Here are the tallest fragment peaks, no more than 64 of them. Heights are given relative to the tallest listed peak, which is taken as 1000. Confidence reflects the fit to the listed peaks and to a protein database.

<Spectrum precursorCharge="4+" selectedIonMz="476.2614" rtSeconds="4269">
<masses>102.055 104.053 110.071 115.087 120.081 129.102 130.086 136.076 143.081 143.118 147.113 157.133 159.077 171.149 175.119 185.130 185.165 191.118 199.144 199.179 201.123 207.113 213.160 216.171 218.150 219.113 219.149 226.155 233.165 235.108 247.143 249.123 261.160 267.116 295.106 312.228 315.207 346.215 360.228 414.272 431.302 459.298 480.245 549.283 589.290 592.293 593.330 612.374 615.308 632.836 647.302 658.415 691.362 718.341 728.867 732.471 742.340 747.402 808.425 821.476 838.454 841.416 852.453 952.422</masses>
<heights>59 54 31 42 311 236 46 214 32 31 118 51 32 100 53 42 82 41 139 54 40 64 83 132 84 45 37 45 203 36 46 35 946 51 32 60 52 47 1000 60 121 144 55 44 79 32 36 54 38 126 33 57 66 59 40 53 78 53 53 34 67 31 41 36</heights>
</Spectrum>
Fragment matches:
- 147.11: y1 +K
- 218.15: y2 +A
- 480.25: y4 +FD
- 952.42: y8
- 589.29: y10²⁺ +PK
- 185.13: b2 +LA
- 612.37: b6
- 129.10: y1-H2O
- 130.09: y1-NH3
- 201.12: y2-NH3
- 157.13: a2
- 102.06: immonium E
- 120.08: immonium F
Putative IDs:
1. LADKALLPKIDDEFDAK (90%)
Precursor error: +1.0 ppm
Explained intensity: 19%
Protein match: DNA-directed RNA polymerase subunit beta (rpoB, A0A4Q5HJ40)
Taxon: Bacteroides intestinalis
Residues whose order the peaks leave open: L1-A2, D3-L6, P8-K9, I10-E13, F14-D15

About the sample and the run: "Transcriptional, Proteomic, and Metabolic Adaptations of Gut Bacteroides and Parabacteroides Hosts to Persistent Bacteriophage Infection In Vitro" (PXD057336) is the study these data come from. Enzymatic digestion was performed using trypsin. MS instrument: Orbitrap Exploris 480 | fragmentation: HCD.